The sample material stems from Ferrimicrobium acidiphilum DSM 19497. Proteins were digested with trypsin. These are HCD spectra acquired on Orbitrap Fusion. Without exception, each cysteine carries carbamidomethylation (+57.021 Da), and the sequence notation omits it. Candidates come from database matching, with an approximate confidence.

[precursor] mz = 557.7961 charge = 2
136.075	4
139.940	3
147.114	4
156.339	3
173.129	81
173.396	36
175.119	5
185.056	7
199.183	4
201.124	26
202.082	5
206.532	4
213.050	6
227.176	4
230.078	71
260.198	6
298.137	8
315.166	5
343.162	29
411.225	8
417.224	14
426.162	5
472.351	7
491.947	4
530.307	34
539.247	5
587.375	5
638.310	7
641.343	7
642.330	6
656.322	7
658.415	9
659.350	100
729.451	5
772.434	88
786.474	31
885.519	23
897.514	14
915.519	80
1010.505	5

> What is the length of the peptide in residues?
Peptide length = 9 residues.

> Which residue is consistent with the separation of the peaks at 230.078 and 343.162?
Taking the difference yields 113.084, in agreement with leucine or isoleucine (L/I), residue mass 113.084.

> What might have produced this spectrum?
DNLLELNQR
P(correct): 99%

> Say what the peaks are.
175.119,y1
417.224,y3
530.307,y4
659.350,y5
772.434,y6
885.519,y7
230.078,b2
343.162,b3
641.343,y5-H2O
642.330,y5-NH3
213.050,b2-NH3
202.082,a2
315.166,a3
199.183,int. LL-CO
227.176,int. LL
Likely interfering peptide: TVEGAADLVIK (2+), giving y1 147.114, b2 201.124, y2 260.198, y4 472.351, y5 587.375, y6 658.415, y7 729.451, y8 786.474, y9 915.519